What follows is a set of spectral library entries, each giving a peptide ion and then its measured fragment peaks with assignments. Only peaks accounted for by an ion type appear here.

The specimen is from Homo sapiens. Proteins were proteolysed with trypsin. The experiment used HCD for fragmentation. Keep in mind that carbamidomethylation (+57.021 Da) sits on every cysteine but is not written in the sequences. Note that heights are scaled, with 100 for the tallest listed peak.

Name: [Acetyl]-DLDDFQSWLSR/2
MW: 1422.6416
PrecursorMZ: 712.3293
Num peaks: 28
101.071 6 imm Q
120.081 44 imm F
130.050 13 a1
159.092 4 imm W
173.128 3 internal-LS-28
175.119 17 y1
183.113 4 internal-LS-18
201.124 13 internal-LS
216.098 7 internal-QS
229.118 13 internal-LD
243.134 100 a2
253.118 22 b2-18
262.151 20 y2
271.129 27 b2
368.146 3 b3-18
375.235 21 y3
386.156 15 b3
483.171 4 b4-18
501.183 29 b4
561.316 12 y4
648.346 43 y5
759.378 3 y6-17
776.405 33 y6
923.471 31 y7
1038.499 34 y8
1135.513 3 y9-18
1136.506 6 y9-17
1153.528 43 y9
Posterior probability: 99%